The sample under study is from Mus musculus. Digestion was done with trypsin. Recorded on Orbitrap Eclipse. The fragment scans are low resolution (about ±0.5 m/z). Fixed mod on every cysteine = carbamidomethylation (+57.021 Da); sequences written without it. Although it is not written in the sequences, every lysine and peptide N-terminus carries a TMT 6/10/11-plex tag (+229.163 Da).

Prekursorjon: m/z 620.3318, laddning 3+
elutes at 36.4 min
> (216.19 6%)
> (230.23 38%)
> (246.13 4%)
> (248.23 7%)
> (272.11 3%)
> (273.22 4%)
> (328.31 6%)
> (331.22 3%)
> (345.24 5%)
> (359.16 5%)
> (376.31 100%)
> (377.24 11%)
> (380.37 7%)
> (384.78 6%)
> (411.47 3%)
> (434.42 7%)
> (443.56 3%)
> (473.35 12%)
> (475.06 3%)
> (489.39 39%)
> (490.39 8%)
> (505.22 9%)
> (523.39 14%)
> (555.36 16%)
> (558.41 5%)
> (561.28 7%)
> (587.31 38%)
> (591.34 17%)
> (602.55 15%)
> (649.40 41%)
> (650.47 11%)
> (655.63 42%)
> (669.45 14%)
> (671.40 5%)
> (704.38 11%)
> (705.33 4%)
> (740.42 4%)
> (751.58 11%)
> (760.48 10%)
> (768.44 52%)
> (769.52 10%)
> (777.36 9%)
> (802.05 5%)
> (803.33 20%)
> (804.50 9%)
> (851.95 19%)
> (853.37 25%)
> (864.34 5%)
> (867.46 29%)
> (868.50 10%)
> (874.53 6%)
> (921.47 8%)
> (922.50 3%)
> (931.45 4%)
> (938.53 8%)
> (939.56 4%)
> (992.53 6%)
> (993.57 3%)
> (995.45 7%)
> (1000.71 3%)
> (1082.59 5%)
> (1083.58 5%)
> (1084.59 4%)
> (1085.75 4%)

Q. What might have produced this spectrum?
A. M(ox)YDLVAGSQCLK (confidence 0.99)

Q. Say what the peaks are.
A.
mz,ion
376.31,y1
768.44,b4
649.40,y3
489.39,y2
867.46,b5
650.47,y3 isotope
868.50,b5 isotope
769.52,b4 isotope
760.48,y4-NH3
777.36,y4
938.53,b6
490.39,y2 isotope
921.47,y6
995.45,b7
992.53,y7
1082.59,b8
740.42,a4
939.56,b6 isotope
993.57,y7 isotope
922.50,y6 isotope

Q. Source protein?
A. Glycerol-3-phosphate dehydrogenase, mitochondrial (Gpd2, Q64521), residues 179 to 190.

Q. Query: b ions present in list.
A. b4, b5, b6, b7 and b8.

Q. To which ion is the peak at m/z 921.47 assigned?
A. m/z 921.47 is due to y6, that is, the last 6 residues (GSQCLK), charge 1+.